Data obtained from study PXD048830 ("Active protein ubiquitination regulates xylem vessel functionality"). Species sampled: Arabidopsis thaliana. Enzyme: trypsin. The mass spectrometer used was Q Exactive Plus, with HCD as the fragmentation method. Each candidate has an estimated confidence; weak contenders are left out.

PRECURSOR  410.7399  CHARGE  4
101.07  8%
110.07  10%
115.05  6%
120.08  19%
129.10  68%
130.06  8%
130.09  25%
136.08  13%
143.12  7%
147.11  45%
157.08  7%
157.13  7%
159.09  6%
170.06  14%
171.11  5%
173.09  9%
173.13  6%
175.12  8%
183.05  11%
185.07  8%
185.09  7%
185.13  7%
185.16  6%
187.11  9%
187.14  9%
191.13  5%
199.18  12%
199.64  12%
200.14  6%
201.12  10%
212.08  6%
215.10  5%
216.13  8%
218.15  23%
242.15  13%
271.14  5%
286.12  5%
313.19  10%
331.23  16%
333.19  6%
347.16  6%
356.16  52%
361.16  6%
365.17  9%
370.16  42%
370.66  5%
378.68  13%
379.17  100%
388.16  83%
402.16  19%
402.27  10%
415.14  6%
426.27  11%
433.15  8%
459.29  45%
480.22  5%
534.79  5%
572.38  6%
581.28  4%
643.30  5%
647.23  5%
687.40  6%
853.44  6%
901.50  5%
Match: KSPIAK(+114.04)DVDIGALAK
Posterior probability: 0.95
Modified residues: a diglycine remnant of ubiquitin on K6; Chemical formula: C72H126N20O23; Calculated monoisotopic mass: 1638.9305 Da; Precursor mass error: +0.0 ppm; Bond coverage: 11 of 14; Order taken from the database: K1-S2, A5-K6, D7-V8
Peak annotations:
y1 +K	147.11
y2 +A	218.15
y3 +L	331.23
y4 +A	402.27
y5 +G	459.29
y7 +DI	687.40
y9 +DV	901.50
b2 +KS	216.13
b3 +P	313.19
b4 +I	426.27
b9^2	534.79
y1-H2O	129.10
y1-NH3	130.09
y2-H2O	200.14
y2-NH3	201.12
internal IGA	242.15